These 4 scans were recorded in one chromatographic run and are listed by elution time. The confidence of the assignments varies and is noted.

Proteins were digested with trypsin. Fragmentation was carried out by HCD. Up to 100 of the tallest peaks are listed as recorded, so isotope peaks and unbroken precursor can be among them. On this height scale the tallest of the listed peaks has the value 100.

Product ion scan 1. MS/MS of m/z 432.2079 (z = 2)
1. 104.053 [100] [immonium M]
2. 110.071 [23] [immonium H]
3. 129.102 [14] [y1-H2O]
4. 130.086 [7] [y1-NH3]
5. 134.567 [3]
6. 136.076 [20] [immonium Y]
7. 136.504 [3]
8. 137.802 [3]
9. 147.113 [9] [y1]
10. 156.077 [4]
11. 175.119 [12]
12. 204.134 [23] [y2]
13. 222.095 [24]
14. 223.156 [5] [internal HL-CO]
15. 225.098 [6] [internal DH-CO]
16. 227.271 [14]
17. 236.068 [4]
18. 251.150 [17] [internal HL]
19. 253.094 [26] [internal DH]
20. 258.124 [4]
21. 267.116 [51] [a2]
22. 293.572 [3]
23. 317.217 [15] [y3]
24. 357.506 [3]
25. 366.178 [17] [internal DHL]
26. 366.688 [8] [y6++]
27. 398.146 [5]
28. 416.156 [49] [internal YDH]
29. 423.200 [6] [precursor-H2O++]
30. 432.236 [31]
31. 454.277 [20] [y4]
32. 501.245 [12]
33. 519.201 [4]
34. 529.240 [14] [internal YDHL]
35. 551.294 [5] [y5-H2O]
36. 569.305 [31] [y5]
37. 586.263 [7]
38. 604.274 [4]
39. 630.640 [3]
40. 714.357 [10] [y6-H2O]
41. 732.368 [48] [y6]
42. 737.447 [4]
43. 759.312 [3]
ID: MYDHLGK
Probability: 99%
Molecular formula: C38H58N10O11S; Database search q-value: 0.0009; Cleavage: one end was not made by the enzyme

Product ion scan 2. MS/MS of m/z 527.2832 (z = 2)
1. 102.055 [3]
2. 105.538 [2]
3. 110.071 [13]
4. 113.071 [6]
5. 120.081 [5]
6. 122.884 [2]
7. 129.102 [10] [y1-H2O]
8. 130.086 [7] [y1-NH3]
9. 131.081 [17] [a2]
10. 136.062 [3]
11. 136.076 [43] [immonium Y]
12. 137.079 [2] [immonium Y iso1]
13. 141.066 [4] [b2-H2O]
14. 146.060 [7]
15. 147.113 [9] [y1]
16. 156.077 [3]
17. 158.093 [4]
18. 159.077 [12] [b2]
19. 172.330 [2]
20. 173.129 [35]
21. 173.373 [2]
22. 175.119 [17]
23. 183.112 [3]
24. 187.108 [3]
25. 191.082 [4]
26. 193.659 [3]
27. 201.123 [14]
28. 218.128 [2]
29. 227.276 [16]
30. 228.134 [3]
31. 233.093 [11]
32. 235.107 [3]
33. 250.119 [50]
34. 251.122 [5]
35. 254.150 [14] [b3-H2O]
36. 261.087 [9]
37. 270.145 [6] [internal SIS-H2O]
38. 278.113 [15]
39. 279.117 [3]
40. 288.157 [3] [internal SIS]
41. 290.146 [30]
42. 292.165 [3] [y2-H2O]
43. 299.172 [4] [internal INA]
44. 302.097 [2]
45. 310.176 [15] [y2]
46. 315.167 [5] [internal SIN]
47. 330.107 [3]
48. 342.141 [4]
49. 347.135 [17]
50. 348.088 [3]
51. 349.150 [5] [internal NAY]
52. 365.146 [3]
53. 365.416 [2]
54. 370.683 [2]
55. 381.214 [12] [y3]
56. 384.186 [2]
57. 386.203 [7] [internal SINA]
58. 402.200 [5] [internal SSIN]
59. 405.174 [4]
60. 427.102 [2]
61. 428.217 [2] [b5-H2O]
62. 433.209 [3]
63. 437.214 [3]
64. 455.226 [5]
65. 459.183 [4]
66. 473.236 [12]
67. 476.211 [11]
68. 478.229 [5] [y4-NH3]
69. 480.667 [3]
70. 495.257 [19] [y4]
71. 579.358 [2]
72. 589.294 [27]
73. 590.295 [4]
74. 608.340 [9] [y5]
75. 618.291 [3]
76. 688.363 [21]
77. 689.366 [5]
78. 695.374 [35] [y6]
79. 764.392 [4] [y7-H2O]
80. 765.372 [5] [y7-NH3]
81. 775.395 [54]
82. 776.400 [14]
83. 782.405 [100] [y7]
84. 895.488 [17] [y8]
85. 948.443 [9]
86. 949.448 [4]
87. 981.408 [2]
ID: ASISSINAYK
Probability: 99%
Molecular formula: C46H76N12O16; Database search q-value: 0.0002; Cleavage: one end was not made by the enzyme

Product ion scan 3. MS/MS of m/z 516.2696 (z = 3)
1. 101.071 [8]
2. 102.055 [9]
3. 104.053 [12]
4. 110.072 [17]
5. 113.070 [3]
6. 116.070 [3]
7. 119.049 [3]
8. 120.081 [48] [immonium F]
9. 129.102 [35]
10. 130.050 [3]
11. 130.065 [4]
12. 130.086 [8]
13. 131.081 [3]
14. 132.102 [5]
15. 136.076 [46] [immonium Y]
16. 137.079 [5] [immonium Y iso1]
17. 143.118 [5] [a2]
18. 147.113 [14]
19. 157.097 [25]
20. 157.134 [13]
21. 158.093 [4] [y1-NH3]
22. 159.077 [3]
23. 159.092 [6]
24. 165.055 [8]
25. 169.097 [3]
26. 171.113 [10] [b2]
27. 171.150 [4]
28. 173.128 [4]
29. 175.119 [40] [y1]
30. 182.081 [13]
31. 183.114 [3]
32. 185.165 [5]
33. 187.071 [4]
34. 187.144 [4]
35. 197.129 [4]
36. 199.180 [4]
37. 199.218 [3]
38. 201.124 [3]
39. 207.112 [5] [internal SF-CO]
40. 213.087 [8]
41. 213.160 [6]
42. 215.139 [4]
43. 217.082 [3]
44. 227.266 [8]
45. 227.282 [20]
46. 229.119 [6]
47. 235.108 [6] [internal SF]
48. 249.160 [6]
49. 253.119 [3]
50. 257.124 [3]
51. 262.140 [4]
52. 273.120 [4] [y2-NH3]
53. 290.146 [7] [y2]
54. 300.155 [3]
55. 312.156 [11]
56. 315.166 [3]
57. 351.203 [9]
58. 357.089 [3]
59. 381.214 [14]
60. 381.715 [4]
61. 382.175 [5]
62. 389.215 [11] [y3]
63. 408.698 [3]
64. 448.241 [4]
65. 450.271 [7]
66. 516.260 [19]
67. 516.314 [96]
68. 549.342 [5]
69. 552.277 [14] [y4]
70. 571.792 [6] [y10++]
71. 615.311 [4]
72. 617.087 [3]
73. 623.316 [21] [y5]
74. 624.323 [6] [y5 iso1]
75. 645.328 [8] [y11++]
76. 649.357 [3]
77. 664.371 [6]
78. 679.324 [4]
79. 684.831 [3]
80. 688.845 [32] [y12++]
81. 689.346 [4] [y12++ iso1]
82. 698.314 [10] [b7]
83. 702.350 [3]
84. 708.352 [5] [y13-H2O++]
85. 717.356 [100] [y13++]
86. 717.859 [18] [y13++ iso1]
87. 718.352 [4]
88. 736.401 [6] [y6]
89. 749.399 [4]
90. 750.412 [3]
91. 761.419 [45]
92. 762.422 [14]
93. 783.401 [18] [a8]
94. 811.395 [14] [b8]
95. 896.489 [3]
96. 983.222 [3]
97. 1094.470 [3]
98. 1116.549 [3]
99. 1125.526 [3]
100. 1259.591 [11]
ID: IGSFEAALLAYVDR plus a sodium ion in place of a proton (+21.982 Da), site not determined
Probability: 90%

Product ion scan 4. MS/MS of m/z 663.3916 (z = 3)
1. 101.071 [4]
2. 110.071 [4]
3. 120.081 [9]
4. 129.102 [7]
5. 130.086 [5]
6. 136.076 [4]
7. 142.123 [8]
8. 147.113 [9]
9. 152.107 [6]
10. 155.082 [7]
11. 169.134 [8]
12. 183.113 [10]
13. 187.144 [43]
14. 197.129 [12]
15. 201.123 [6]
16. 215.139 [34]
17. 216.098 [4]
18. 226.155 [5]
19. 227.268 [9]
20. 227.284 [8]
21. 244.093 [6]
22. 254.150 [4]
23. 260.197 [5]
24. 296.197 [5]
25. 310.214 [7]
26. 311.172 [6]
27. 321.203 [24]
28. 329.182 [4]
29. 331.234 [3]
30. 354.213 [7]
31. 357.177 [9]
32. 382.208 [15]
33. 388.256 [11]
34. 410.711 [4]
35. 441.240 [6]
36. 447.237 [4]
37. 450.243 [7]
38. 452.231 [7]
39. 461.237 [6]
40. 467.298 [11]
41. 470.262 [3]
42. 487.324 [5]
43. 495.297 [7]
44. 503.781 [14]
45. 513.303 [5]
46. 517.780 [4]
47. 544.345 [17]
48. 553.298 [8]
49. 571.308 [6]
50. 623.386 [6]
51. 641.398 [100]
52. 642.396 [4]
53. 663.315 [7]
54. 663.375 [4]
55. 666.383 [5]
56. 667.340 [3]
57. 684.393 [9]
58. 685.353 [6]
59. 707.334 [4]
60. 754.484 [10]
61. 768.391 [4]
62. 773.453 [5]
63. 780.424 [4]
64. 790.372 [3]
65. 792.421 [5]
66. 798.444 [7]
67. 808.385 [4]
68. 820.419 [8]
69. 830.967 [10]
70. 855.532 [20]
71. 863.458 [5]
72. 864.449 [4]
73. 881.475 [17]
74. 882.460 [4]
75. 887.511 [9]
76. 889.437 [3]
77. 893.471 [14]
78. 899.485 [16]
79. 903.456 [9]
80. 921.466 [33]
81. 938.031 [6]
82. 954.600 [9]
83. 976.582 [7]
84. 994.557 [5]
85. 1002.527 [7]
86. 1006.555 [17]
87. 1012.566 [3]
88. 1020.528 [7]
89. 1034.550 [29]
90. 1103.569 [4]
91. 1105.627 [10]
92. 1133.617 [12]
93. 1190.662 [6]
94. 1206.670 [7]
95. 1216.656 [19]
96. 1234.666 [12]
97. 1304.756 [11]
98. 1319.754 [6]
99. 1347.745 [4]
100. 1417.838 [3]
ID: none found